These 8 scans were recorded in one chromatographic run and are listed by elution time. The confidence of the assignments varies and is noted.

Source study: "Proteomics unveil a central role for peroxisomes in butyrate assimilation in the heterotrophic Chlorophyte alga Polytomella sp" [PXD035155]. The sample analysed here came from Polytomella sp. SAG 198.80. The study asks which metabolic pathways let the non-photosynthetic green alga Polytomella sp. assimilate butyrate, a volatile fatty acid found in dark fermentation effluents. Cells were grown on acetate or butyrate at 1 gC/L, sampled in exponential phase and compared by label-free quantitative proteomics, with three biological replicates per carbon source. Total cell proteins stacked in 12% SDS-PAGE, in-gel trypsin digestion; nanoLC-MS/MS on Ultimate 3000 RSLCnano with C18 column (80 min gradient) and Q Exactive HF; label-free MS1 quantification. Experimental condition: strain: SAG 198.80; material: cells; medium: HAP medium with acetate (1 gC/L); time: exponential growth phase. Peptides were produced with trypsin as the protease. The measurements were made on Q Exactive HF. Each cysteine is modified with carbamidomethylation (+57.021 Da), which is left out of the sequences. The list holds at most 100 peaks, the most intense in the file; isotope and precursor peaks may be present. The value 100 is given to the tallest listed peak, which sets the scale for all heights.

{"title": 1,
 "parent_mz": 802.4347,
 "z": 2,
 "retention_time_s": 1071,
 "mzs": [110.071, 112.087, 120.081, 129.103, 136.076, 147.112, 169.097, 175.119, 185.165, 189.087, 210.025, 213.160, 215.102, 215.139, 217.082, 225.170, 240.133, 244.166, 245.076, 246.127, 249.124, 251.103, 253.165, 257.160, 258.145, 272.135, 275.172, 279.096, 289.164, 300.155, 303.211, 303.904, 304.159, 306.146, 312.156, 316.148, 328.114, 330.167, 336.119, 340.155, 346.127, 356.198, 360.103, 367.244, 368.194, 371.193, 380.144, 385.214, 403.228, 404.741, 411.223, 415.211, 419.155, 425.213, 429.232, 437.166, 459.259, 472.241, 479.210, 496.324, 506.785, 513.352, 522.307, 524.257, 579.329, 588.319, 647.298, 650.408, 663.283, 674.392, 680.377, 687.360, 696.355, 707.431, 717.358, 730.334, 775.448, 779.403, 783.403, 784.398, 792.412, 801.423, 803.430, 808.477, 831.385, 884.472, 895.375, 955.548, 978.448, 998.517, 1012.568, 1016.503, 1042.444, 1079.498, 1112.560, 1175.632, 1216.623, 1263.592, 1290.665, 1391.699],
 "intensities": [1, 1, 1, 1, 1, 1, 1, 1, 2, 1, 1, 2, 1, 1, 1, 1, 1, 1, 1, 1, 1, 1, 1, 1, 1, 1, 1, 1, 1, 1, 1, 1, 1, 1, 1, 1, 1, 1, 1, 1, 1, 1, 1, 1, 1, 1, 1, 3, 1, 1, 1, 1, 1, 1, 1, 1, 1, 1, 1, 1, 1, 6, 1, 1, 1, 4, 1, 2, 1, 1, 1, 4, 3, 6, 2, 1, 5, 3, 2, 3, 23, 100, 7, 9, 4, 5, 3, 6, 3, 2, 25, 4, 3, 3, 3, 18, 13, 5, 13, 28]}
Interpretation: VLTDYGFTGHPLRK, firm
Intensity explained: 38%
Protein match: NADH:ubiquinone oxidoreductase 30kDa subunit domain-containing protein (PPAR00522_LOCUS17998, A0A7S0VFV2)
Fragment matches:
1391.699,y12
1012.568,y9
1175.632,y10
1290.665,y11
808.477,y7
955.548,y8
707.431,y6
513.352,y4
588.319,y10(2+)
696.355,y12(2+)
185.165,a2
650.408,y5
213.160,b2
506.785,y9(2+)
496.324,y4-17
380.144,int TDY
217.082,int TD
437.166,int TDYG
411.223,b4-18
429.232,b4
136.076,imm. Y
303.211,y2
330.167,int LTD
312.156,int LTD-18
367.244,int PLR
129.103,y1-18
215.139,int LT
279.096,int DY
336.119,int DYG
404.741,y7(2+)
147.112,y1
120.081,imm. F
110.071,imm. H
306.146,int GFT
112.087,imm. R-17
251.103,int DY-28
249.124,int FT
189.087,int TD-28

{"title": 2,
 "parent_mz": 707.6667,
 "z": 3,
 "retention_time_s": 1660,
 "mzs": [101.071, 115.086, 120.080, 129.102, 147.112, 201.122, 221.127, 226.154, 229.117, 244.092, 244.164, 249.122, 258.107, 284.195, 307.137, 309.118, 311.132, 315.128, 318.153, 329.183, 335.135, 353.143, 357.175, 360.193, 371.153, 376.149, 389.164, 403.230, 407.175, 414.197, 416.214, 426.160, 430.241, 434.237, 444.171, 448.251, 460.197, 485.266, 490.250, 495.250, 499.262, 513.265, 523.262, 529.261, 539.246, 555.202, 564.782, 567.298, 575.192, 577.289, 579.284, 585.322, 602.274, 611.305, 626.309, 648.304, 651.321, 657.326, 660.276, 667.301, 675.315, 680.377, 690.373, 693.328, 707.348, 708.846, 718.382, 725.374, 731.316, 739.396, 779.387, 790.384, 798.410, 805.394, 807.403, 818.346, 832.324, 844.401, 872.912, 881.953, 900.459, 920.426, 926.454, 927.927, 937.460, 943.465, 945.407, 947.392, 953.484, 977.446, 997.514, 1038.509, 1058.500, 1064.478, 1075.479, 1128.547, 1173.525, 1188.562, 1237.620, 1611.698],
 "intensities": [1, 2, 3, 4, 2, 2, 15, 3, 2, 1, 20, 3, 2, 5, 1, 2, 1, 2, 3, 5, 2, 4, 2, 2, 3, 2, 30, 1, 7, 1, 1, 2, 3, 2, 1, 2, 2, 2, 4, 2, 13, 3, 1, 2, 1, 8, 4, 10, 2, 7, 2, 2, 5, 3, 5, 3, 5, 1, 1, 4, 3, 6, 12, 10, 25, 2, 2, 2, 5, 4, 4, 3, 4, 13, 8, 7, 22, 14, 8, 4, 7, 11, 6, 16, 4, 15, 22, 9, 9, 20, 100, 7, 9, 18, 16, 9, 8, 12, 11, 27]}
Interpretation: TFQEAQDIIKESEGEGDPK, firm
Intensity explained: 22%
Protein match: Uncharacterized protein (PPAR00522_LOCUS7803, A0A7S0UTY2)
Fragment matches:
244.164,y2
927.927,y17-18(2+)
1075.479,y10
221.127,a2
844.401,b15-18(2+)
1188.562,y11
947.392,y9
872.912,y16(2+)
818.346,y8
651.321,y12(2+)
731.316,y7
602.274,y6
129.102,y1-18
120.080,imm. F
226.154,y2-18
249.122,b2
579.284,b10-17(2+)
147.112,y1
315.128,int AQD
357.175,int QDI
101.071,imm. Q
416.214,y4
444.171,int EAQD
244.092,int GEG

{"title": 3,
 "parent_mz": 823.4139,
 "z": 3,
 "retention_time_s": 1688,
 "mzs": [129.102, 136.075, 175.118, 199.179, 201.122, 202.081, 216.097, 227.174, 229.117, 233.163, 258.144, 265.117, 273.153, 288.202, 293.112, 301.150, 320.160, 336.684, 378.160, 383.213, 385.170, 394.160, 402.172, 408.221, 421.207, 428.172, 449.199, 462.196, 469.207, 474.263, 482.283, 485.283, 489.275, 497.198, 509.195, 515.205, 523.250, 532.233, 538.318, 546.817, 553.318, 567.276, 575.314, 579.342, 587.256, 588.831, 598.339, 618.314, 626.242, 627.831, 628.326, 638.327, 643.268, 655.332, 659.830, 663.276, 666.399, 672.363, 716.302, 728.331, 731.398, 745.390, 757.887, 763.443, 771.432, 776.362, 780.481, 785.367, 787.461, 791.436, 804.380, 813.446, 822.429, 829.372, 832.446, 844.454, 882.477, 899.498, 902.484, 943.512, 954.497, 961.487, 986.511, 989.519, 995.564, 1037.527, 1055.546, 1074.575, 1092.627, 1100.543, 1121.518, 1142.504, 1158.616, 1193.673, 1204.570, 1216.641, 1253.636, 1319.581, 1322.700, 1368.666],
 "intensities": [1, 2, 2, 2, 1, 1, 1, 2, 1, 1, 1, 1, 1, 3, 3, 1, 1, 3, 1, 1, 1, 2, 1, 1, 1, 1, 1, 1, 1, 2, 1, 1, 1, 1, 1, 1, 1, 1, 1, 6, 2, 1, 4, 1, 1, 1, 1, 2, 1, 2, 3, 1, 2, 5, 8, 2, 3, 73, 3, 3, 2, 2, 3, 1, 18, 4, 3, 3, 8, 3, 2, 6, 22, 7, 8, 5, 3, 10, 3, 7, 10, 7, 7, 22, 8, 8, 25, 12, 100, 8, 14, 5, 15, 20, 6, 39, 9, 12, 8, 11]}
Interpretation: LLLNAEHYTPTDNSQVPTGEIR, firm
Intensity explained: 36%
Protein match: Aldose 1-epimerase (PPAR00522_LOCUS17706, A0A7S0YNI9)
Fragment matches:
672.363,y6
1055.546,b9
771.432,y7
1121.518,y20(2+)
1368.666,b12
954.497,b8
899.498,y8
1253.636,b11
1037.527,b9-18
986.511,y9
655.332,y6-17
575.314,y5
776.362,b14-18(2+)
785.367,b14(2+)
288.202,y2
336.684,y6(2+)
882.477,y8-17
791.436,b7
227.174,b2
136.075,imm. Y
175.118,y1
199.179,a2
474.263,y4
618.314,b11-18(2+)
643.268,int PTDNSQ
763.443,a7
385.170,int PTGE
515.205,int PTDNS
428.172,int PTDN
402.172,int HYT

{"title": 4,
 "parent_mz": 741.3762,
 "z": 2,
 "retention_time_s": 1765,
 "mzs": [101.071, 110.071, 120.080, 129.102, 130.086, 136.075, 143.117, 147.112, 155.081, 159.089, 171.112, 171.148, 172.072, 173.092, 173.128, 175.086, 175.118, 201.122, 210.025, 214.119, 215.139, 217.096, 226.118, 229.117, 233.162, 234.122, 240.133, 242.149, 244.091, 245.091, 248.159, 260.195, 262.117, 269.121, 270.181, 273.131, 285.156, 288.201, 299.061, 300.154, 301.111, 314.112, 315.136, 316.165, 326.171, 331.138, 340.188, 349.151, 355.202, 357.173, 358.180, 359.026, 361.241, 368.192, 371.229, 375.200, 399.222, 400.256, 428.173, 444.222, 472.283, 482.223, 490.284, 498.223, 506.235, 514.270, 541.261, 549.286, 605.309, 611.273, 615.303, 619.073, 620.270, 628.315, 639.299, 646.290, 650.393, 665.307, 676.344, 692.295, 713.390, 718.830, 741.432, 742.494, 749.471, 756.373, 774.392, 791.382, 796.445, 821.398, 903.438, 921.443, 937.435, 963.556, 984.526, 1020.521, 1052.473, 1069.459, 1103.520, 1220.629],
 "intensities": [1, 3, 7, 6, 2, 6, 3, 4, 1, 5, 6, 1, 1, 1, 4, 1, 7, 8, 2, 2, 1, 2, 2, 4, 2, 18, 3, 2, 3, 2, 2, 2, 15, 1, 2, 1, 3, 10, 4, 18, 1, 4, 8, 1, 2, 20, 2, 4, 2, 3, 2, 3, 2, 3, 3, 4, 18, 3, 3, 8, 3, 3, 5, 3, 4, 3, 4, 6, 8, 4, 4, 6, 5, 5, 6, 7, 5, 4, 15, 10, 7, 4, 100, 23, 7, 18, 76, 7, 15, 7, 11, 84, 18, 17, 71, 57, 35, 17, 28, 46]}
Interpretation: NFSLVGTSADETIK, firm
Intensity explained: 32%
Protein match: Coiled-coil domain-containing protein 47 (PPAR00522_LOCUS17295, A0A7S0VAS8)
Fragment matches:
921.443,y9
1020.521,y10
1220.629,y12
331.138,b3-18
234.122,a2
262.117,b2
676.344,y6
903.438,y9-18
444.222,b4-18
605.309,y5
120.080,imm. F
129.102,y1-18
490.284,y4
349.151,b3
147.112,y1
371.229,int LVGT
361.241,y3
270.181,int LVG
130.086,y1-17
245.091,b2-17
260.195,y2
Likely also present: AVEVVPIPQSDLSK (2+), giving b2 171.112, b3 300.154, b4 399.222, y5 549.286, y7 774.392, y9 984.526

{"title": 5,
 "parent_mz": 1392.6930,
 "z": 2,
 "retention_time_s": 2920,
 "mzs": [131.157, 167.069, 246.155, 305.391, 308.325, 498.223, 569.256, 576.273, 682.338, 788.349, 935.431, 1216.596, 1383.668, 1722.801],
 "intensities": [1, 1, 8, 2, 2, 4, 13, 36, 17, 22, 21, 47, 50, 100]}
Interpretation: QLGTDALILHSNAFSPIAFPDGSADAR, tentative
Fragment matches:
1722.801,y17
1216.596,y12
576.273,y6
788.349,y8
935.431,y9
682.338,b7-17
569.256,b6-17
246.155,y2
498.223,b5-17

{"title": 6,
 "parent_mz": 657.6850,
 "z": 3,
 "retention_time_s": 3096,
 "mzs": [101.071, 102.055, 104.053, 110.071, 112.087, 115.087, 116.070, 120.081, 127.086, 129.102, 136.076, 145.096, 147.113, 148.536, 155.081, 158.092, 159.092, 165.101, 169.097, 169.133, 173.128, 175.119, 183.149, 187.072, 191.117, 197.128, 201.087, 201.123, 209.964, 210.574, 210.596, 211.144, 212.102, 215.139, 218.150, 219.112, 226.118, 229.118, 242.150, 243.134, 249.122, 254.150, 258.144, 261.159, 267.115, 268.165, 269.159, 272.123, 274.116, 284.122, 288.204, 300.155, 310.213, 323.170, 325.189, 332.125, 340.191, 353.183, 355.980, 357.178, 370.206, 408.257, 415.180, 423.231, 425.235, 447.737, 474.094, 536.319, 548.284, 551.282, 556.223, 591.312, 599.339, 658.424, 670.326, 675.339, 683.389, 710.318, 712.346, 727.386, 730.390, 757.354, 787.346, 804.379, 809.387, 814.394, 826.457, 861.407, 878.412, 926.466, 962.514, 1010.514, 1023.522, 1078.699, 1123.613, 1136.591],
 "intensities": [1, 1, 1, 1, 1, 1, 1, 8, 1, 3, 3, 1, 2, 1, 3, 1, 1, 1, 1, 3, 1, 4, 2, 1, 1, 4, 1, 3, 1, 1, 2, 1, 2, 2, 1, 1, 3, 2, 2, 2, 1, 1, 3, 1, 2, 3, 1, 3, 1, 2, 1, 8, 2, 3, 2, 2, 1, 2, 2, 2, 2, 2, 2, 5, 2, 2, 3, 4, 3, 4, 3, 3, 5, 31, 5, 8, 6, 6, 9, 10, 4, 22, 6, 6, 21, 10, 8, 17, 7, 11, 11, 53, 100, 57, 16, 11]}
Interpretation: AAELAGPPQLPNEFLTFR, good
Intensity explained: 28%
Protein match: MPN domain-containing protein (PPAR00522_LOCUS19707, A0A7S0VJF4)
Fragment matches:
1023.522,y8
1136.591,y9
926.466,y7
120.081,imm. F
683.389,y5
423.231,y3
175.119,y1
536.319,y4
226.118,int AGP
323.170,int PPQ
272.123,b3
325.189,int LPN
242.150,int LAG
115.087,a2
102.055,imm. E
158.092,y1-17
101.071,imm. Q
112.087,imm. R-17

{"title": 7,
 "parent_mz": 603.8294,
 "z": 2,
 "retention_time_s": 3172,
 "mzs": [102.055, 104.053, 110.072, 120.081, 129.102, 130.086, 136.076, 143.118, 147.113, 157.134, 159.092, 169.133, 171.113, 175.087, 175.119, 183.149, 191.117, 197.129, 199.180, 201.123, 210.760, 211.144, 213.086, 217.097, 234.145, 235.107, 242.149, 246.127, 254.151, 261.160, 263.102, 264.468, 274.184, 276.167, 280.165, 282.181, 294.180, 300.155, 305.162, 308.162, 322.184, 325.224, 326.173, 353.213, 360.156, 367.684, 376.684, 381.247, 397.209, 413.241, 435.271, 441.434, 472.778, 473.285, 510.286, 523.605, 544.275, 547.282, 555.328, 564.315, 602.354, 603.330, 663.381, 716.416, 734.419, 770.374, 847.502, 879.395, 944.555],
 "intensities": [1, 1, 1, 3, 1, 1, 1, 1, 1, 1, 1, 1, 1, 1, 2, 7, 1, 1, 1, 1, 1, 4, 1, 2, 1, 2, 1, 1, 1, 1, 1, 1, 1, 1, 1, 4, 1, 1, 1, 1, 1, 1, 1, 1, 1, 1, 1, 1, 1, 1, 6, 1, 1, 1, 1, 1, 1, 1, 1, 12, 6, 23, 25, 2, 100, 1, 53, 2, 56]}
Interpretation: FDPLAVELFR, firm
Intensity explained: 84%
Protein match: Glycerol-3-phosphate acyltransferase, chloroplastic (PPAR00522_LOCUS18372, A0A7S0YPF3)
Fragment matches:
734.419,y6
944.555,y8
847.502,y7
663.381,y5
564.315,y4
183.149,int PL-28
435.271,y3
282.181,int PLA
211.144,int PL
120.081,imm. F
175.119,y1
235.107,a2
547.282,y4-17
171.113,int AV
413.241,int LAVE
544.275,b5
263.102,b2
300.155,int AVE
305.162,y2-17
322.184,y2
360.156,b3
472.778,y8(2+)
397.209,int DPLA
381.247,int PLAV
326.173,int DPL
143.118,int AV-28
261.160,int LF
213.086,int DP
102.055,imm. E

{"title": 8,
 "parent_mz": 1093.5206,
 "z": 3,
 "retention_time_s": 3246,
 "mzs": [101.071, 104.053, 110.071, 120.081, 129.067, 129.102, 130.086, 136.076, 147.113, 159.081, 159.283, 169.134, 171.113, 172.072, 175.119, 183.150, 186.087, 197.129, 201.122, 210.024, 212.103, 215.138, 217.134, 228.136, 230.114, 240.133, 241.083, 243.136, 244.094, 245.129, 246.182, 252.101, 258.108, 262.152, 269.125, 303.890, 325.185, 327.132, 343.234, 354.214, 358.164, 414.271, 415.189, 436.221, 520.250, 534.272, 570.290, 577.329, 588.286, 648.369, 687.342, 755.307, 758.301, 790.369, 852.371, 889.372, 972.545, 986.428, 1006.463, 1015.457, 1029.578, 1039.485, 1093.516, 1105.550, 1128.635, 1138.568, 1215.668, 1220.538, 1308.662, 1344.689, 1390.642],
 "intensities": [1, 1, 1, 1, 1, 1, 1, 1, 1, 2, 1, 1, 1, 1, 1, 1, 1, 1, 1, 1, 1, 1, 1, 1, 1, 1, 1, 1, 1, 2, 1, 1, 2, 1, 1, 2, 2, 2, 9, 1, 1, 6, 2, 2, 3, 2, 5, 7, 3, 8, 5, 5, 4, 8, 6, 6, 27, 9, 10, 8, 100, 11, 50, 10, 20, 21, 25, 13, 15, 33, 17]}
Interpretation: SAGQGMDELGSLMLGNGGMQESVGPNLAYAPVK, good
Intensity explained: 68%
Protein match: Gamma carbonic anhydrase (PPAR00522_LOCUS14646, A0A7S0YK00)
Fragment matches:
1029.578,y10
1093.516,p(3+)
1344.689,y13
972.545,y9
1215.668,y12
1128.635,y11
1390.642,b14
343.234,y3
648.369,y6
577.329,y5
414.271,y4
889.372,b9
245.129,int LM
327.132,b4-17
325.185,int PNL
258.108,int QE
212.103,int PN
358.164,int DEL
147.113,y1
243.136,int EL
171.113,int LG
269.125,int GPN
197.129,int PV
246.182,y2
129.102,y1-18
201.122,int SL
136.076,imm. Y
186.087,int GQ
228.136,int NL
172.072,int GN
230.114,int QE-28
169.134,int PV-28
215.138,int EL-28
101.071,imm. Q
130.086,y1-17
104.053,imm. M
129.067,int AG